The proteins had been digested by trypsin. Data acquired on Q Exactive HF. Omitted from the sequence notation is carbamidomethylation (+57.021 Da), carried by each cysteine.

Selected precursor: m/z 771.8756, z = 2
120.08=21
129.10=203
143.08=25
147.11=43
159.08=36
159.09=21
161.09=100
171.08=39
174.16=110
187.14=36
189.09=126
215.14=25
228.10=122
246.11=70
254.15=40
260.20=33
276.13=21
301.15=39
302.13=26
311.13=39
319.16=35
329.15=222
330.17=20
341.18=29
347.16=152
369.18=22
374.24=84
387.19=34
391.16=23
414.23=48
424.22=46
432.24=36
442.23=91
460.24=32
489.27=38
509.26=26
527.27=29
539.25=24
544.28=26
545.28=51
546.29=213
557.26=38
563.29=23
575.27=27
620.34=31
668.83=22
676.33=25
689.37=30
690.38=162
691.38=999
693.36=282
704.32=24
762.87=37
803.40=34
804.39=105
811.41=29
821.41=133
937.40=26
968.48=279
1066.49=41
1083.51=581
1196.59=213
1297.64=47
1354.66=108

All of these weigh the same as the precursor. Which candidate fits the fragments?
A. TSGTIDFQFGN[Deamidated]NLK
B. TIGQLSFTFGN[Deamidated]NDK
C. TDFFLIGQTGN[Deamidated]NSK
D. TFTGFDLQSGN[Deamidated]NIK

The answer is TSGTIDFQFGN[Deamidated]NLK, option A. Matched b and y ions per candidate: 17 for A, 2 for B, 1 for C and 5 for D.

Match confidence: fairly high, 95%
Annotation: imm. F at 120.08 | y1-H2O+ at 129.10 | y1+ at 147.11 | GT internal at 159.08 | a2+ at 161.09 | b2-H2O+ at 171.08 | TI-CO internal at 187.14 | b2+ at 189.09 | TI internal at 215.14 | b3-H2O+ at 228.10 | b3+ at 246.11 | y2+ at 260.20 | FQ internal at 276.13 | a4+ at 319.16 | b4-H2O+ at 329.15 | TID internal at 330.17 | b4+ at 347.16 | y3+ at 374.24 | GTID internal at 387.19 | DFQ internal at 391.16 | a5+ at 432.24 | b5-H2O+ at 442.23 | b5+ at 460.24 | y4+ at 489.27 | y5+ at 546.29 | b6-H2O+ at 557.26 | b6+ at 575.27 | y12-H2O++ at 668.83 | y6-NH3+ at 676.33 | y6+ at 693.36 | b7-H2O+ at 704.32 | precursor-H2O++ at 762.87 | y7-NH3+ at 804.39 | y7+ at 821.41 | y8+ at 968.48 | y9-NH3+ at 1066.49 | y9+ at 1083.51 | y10+ at 1196.59 | y11+ at 1297.64 | y12+ at 1354.66